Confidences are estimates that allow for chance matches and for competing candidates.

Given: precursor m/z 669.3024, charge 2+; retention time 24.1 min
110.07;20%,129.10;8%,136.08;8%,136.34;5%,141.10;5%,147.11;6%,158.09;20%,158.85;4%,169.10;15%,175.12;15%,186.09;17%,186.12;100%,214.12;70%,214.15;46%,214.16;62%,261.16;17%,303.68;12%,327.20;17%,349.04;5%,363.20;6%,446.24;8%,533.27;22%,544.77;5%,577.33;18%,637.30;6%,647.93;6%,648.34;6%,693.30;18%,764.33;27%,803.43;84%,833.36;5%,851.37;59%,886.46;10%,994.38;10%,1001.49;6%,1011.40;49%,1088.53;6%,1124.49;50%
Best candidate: NVLC[Carbamidomethyl]SAC[Carbamidomethyl]SGQGGK
Estimated confidence: 99%
Modifications: carbamidomethylation on C4 and carbamidomethylation on C7 | Chemical formula: C51H88N18O20S2 | Calculated monoisotopic mass: 1336.5864 Da | Explained intensity: 59% | Backbone bonds with an ion: 9 of 12 | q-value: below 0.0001 | Protein: DnaJ homolog subfamily A member 2 (DNAJA2, O60884) | Position in protein: 140-152
Assigned peaks: [(129.10, "y1-H2O"), (147.11, "y1"), (158.09, "GQ-CO internal"), (186.09, "GQ internal"), (186.12, "a2"), (214.12, "b2"), (261.16, "y3"), (327.20, "b3"), (446.24, "y5"), (533.27, "y6"), (693.30, "y7"), (764.33, "y8"), (833.36, "y9-H2O"), (851.37, "y9"), (994.38, "y10-NH3"), (1011.40, "y10"), (1124.49, "y11")]

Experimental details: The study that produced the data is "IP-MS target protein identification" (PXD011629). Proteolysis was carried out with trypsin. Acquired with HCD fragmentation.